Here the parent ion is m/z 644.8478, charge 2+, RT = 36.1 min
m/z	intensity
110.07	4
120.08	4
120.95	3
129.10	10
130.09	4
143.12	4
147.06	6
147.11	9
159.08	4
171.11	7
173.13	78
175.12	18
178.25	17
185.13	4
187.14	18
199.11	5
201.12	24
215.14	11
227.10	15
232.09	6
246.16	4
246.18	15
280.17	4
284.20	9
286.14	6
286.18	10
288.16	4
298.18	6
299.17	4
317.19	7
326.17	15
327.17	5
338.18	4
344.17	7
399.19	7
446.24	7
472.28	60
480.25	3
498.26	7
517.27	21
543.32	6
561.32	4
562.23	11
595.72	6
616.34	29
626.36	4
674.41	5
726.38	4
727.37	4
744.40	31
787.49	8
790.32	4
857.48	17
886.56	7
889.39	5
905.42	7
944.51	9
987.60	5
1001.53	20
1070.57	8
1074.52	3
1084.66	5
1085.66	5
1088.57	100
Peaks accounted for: 175.12 [y(1) +R], 246.16 [y(2) +A], 317.19 [y(3) +A], 446.24 [y(4) +E], 517.27 [y(5) +A], 616.34 [y(6) +V], 744.40 [y(7) +Q], 857.48 [y(8) +L], 944.51 [y(9) +S], 1001.53 [y(10) +G], 1088.57 [y(11) +S], 201.12 [b(2) +TV], 288.16 [b(3) +S], 726.38 [y(7)-H2O], 727.37 [y(7)-NH3], 1070.57 [y(11)-H2O], 327.17 [b(4)-H2O], 173.13 [a(2)], 143.12 [int VA-CO], 171.11 [int VA], 232.09 [int SGS], 299.17 [int QVA]
Sequence: TVSGSLQVAEAAR
Assignment confidence: near certain
Cleavages seen: 11 of 12; Source protein: Metal dependent phosphohydrolase (Moth_2150, Q2RGK0); Location: 193-205; Order not fixed by the main ion series: T1-V2

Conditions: organism=Moorella thermoacetica ATCC 39073. Sample conditions: strain: ATCC 39073. Digestion: trypsin. MS/MS on Orbitrap Fusion Lumos, fragmentation by HCD.